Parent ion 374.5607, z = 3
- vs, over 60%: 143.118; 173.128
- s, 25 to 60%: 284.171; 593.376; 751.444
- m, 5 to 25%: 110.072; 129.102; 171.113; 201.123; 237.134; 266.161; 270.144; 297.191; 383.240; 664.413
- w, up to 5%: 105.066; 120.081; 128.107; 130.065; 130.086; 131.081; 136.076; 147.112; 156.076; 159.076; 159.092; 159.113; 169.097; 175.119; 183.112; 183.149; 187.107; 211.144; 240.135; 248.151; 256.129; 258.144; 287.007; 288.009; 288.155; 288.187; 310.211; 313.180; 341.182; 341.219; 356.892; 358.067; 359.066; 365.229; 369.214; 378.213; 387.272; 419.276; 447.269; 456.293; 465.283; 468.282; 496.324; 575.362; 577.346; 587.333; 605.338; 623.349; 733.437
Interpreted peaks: 147.112 y1 +K; 284.171 y2 +H; 383.240 y3 +V; 496.324 y4 +L; 593.376 y5 +P; 297.191 y5 2+; 664.413 y6 +A; 751.444 y7 +S; 171.113 b2 +AV; 258.144 b3 +S; 129.102 y1-H2O; 130.086 y1-NH3; 266.161 y2-H2O; 365.229 y3-H2O; 733.437 y7-H2O; 240.135 b3-H2O; 143.118 a2; 131.081 int SA-CO; 159.076 int SA; 159.113 int VS-CO; 169.097 int AP; 173.128 int SI-CO; 183.112 int SI-H2O; 183.149 int PL-CO; 187.107 int VS; 201.123 int SI; 211.144 int PL; 237.134 int VH; 256.129 int SAP; 270.144 int SIS-H2O; 288.155 int SIS; 310.211 int PLV; 369.214 int ISAP; 447.269 int PLVH; 110.072 imm(H)
Leading candidate: AVSISAPLVHK
P(correct): 0.99
Elemental formula: C51H88N14O14 | Mass error: -0.2 ppm | Share of listed intensity explained: 87% | Protein match: AAEL006820-PA (AaeL_AAEL006820, A0A1S4FEN4) | Species: Aedes aegypti | Order taken from the database: A1-V2

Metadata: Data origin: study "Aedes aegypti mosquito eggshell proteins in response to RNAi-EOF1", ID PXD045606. Sample origin: Aedes aegypti aegypti. Sample details: material: eggshell from mature ovarian follicles; extract: 6 M guanidine hydrochloride extraction, gel band; time: 4 days after blood meal. Protease for the digest: trypsin. Analysis was carried out on Q Exactive Plus.